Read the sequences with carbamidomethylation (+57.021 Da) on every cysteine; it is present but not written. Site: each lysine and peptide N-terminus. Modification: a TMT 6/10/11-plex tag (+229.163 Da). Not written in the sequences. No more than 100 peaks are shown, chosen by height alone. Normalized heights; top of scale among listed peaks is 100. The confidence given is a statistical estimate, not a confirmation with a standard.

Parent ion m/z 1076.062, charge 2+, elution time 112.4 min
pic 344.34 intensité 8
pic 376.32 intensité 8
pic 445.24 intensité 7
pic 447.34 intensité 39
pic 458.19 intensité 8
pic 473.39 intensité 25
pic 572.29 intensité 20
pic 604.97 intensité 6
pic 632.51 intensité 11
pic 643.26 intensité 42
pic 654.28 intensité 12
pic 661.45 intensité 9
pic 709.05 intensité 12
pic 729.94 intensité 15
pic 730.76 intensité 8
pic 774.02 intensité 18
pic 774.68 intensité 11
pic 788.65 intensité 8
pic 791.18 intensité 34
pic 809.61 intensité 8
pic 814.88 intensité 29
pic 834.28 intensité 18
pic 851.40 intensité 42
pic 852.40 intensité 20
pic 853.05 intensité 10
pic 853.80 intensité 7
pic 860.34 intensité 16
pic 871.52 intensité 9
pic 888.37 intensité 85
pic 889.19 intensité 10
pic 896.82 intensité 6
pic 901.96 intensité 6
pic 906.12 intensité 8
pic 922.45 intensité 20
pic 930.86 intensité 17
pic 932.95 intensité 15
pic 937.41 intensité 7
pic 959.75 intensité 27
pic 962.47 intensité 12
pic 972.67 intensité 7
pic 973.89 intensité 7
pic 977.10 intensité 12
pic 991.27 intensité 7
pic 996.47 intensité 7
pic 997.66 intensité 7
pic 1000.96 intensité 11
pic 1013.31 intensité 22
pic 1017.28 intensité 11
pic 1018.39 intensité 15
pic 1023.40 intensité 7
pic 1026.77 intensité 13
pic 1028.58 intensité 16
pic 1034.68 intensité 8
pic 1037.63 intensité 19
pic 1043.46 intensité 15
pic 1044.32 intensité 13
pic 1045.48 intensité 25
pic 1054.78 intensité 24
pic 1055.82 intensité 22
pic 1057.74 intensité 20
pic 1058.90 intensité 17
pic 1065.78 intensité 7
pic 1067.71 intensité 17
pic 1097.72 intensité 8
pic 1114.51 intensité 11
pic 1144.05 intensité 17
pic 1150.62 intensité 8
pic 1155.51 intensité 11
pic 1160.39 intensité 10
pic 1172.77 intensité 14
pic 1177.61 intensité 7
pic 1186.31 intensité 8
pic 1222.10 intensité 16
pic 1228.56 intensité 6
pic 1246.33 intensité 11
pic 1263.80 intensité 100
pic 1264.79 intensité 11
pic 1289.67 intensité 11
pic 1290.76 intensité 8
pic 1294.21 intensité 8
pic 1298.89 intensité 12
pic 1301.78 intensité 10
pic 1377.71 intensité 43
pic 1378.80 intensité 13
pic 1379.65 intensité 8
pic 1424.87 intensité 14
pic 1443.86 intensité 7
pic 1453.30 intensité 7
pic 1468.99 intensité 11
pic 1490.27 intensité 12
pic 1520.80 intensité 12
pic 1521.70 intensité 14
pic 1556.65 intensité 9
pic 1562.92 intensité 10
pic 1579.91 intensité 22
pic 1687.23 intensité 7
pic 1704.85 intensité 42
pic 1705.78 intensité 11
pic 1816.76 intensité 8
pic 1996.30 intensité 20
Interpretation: NQ[Deamidated]VAMNPENTIFDAK
Probability: 85%
Not ruled out: N[Deamidated]QVAMNPENTIFDAK - 15%
The fragments leave the site open.
Modifications: deamidation on Q2 | Chemical formula: C88[13C]8H153N21[15N]2O30S | Calculated monoisotopic mass: 2150.1084 Da | Matched intensity: 37% | Order taken from the database: P7-E8, T10-D13
Assignments (best match): 1263.80 -> y9; 888.37 -> b6; 1377.71 -> y10; 643.26 -> b4; 1704.85 -> b13; 447.34 -> y2; 473.39 -> b2; 1579.91 -> y12; 572.29 -> b3; 1037.63 -> y7; 860.34 -> a6; 1424.87 -> b11-H2O; 1378.80 -> y10 M+1; 1264.79 -> y9 M+1; 1114.51 -> b8; 632.51 -> y9 2+; 1705.78 -> b13 M+1; 889.19 -> b6 M+1; 871.52 -> b6-NH3; 376.32 -> y1; 344.34 -> b1; 445.24 -> a2; 1228.56 -> b9

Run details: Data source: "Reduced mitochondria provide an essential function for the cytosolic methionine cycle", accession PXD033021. Taxonomy: Paratrimastix pyriformis. Experimental condition: material: cells; tmt channels: differential centrifugation subcellular fractions (LOPIT). Digest: trypsin. Instrument = Orbitrap Fusion; fragmentation = CID. MS2 resolution: low (0.5 m/z tolerance).